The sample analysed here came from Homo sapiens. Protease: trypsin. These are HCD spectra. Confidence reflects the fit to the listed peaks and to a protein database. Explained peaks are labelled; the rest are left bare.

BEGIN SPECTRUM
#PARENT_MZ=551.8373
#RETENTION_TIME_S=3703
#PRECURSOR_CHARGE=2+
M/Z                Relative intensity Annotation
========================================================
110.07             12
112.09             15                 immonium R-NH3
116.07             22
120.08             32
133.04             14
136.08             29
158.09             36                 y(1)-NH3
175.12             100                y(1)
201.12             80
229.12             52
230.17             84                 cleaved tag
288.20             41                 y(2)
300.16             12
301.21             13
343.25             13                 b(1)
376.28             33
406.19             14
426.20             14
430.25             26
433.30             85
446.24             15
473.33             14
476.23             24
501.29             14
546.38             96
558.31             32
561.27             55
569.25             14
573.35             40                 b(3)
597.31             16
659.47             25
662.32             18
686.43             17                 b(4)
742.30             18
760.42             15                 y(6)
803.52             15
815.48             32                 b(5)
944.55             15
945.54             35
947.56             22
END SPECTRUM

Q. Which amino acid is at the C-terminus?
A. Arginine, symbol R.

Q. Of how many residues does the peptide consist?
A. Its length is 7 residues.

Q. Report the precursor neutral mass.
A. 1101.660 Da. Working: subtract the proton mass 1.00728 from the m/z, then multiply by 2.

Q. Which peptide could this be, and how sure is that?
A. (tmt)-ITEIELR
Assignment confidence: 95%

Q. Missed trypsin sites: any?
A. Missed cleavages: none.